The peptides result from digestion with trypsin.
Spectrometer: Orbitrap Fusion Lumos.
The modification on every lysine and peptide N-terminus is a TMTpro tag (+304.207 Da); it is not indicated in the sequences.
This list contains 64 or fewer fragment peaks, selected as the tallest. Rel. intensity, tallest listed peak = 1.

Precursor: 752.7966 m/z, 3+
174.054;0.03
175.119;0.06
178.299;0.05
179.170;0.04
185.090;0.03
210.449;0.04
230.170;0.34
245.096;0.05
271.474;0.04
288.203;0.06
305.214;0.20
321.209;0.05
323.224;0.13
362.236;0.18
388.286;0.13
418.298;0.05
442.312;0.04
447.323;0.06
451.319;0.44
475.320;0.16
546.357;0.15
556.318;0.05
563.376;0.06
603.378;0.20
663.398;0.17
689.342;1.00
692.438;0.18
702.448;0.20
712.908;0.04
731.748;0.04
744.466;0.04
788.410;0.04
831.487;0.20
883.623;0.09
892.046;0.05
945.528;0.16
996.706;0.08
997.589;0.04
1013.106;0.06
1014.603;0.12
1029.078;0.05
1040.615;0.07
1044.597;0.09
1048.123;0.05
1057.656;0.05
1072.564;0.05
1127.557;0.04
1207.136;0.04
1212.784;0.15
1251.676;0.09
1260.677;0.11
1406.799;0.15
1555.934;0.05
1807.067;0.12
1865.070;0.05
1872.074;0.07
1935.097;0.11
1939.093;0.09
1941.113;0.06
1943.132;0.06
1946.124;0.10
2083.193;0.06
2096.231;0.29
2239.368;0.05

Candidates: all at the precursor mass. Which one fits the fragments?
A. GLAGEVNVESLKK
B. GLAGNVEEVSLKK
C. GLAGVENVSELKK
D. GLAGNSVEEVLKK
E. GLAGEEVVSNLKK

Answer C: GLAGVENVSELKK.

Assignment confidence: firm
Interpreted peaks: 305.214 whole tag | 362.236 b1 | 442.312 y2²⁺ | 447.323 a2 | 451.319 y1 | 475.320 b2 | 546.357 b3 | 563.376 y4²⁺ | 603.378 b4 | 702.448 b5 | 831.487 b6 | 883.623 y2 | 945.528 b7 | 996.706 y3 | 1044.597 b8 | 1212.784 y5 | 1260.677 b10